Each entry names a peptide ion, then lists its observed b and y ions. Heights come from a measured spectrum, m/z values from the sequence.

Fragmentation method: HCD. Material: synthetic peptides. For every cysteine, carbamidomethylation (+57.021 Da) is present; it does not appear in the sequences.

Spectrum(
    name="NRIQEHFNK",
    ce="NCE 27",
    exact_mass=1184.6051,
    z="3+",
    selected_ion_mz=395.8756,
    mz_values=np.array([778.395, 674.326, 641.337, 545.283, 520.257, 463.236, 458.238, 408.224, 389.701, 273.145, 271.151, 261.156, 256.651, 147.113, 136.079]),
    intensity_values=np.array([380, 230, 939, 410, 749, 460, 140, 669, 999, 310, 380, 170, 60, 410, 40]),
    ion=["b6", "y5", "b5", "y4", "b8²⁺", "b7²⁺", "y7²⁺", "y3", "b6²⁺", "y4²⁺", "b2", "y2", "b4²⁺", "y1", "b2²⁺"]
)

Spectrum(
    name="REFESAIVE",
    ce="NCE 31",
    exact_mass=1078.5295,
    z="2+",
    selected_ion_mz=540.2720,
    mz_values=np.array([932.484, 833.415, 720.331, 649.294, 562.262, 360.669, 247.129, 148.060]),
    intensity_values=np.array([170, 999, 729, 80, 30, 10, 380, 310]),
    ion=["b8", "b7", "b6", "b5", "b4", "b6²⁺", "y2", "y1"]
)

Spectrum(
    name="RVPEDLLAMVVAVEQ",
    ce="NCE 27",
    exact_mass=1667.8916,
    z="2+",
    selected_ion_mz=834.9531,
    mz_values=np.array([1522.830, 1393.787, 1294.719, 1223.682, 1124.613, 1025.545, 894.504, 823.467, 775.402, 761.919, 710.383, 697.397, 647.863, 644.361, 612.344, 597.299, 562.810, 545.293, 513.276, 447.756, 446.225, 412.237, 375.187, 276.119, 256.177, 147.076]),
    intensity_values=np.array([220, 549, 380, 430, 390, 330, 220, 110, 20, 40, 20, 90, 669, 50, 819, 60, 999, 100, 420, 170, 140, 20, 140, 330, 30, 420]),
    ion=["b14", "b13", "b12", "b11", "b10", "b9", "b8", "b7", "y7", "b14²⁺", "b6", "b13²⁺", "b12²⁺", "y6", "b11²⁺", "b5", "b10²⁺", "y5", "b9²⁺", "b8²⁺", "y4", "b7²⁺", "y3", "y2", "b2", "y1"]
)

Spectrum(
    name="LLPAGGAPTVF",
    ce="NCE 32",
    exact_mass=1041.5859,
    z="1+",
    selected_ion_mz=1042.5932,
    mz_values=np.array([929.509, 877.514, 816.425, 778.446, 719.372, 677.398, 648.335, 591.314, 580.345, 509.308, 463.255, 452.287, 324.228, 265.155, 227.175, 166.086]),
    intensity_values=np.array([20, 20, 380, 20, 10, 20, 20, 10, 190, 50, 999, 10, 30, 240, 60, 40]),
    ion=["y10", "b10", "y9", "b9", "y8", "b8", "y7", "y6", "b7", "b6", "y4", "b5", "b3", "y2", "b2", "y1"]
)

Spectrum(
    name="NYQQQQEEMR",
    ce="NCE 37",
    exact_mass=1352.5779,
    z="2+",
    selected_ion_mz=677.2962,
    mz_values=np.array([1076.479, 948.420, 820.362, 692.303, 564.245, 435.202, 406.172, 306.159, 278.114, 175.119]),
    intensity_values=np.array([709, 999, 699, 539, 390, 390, 240, 709, 300, 500]),
    ion=["y8", "y7", "y6", "y5", "y4", "y3", "b3", "y2", "b2", "y1"]
)

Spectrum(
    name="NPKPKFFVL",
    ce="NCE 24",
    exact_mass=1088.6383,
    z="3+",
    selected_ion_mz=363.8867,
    mz_values=np.array([859.482, 750.455, 712.414, 565.346, 488.305, 479.779, 430.245, 356.711, 340.198, 231.170, 212.103, 132.102]),
    intensity_values=np.array([50, 90, 80, 40, 50, 270, 250, 40, 80, 40, 70, 999]),
    ion=["b7", "y6", "b6", "b5", "y8²⁺", "b8²⁺", "b7²⁺", "b6²⁺", "b3", "y2", "b2", "y1"]
)

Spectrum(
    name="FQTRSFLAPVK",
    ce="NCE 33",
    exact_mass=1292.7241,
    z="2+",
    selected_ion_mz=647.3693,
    mz_values=np.array([1147.626, 1048.557, 1018.604, 951.505, 880.468, 767.383, 761.456, 620.315, 574.317, 573.835, 533.283, 527.355, 524.782, 509.806, 476.256, 440.737, 414.271, 384.195, 343.234, 276.134, 246.181, 147.113]),
    intensity_values=np.array([220, 10, 30, 999, 220, 80, 10, 20, 20, 20, 40, 20, 80, 10, 70, 40, 130, 20, 619, 60, 90, 460]),
    ion=["b10", "b9", "y9", "b8", "b7", "b6", "y7", "b5", "b10²⁺", "y10²⁺", "b4", "y5", "b9²⁺", "y9²⁺", "b8²⁺", "b7²⁺", "y4", "b6²⁺", "y3", "b2", "y2", "y1"]
)

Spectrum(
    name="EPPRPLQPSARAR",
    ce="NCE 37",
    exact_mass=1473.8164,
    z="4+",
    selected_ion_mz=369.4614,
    mz_values=np.array([898.522, 785.438, 690.393, 673.394, 657.379, 615.341, 560.326, 498.291, 480.257, 473.294, 449.764, 434.242, 416.914, 402.257, 393.222, 384.563, 332.530, 329.193, 280.667, 246.156, 175.119]),
    intensity_values=np.array([20, 50, 30, 50, 290, 80, 130, 579, 30, 50, 120, 80, 679, 20, 130, 190, 30, 999, 80, 150, 589]),
    ion=["y8", "y7", "b6", "y12²⁺", "y6", "b11²⁺", "y5", "y9²⁺", "b4", "y4", "y8²⁺", "b12³⁺", "y11³⁺", "y3", "y7²⁺", "y10³⁺", "y9³⁺", "y6²⁺", "y5²⁺", "y2", "y1"]
)

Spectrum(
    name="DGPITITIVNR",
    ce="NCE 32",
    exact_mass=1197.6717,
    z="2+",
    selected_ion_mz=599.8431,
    mz_values=np.array([929.578, 816.494, 715.446, 602.362, 597.324, 513.819, 501.314, 484.240, 388.230, 383.193, 289.162, 270.108, 175.119, 173.056]),
    intensity_values=np.array([110, 999, 490, 619, 10, 80, 130, 70, 120, 60, 50, 270, 130, 10]),
    ion=["y8", "y7", "y6", "y5", "b6", "y9²⁺", "y4", "b5", "y3", "b4", "y2", "b3", "y1", "b2"]
)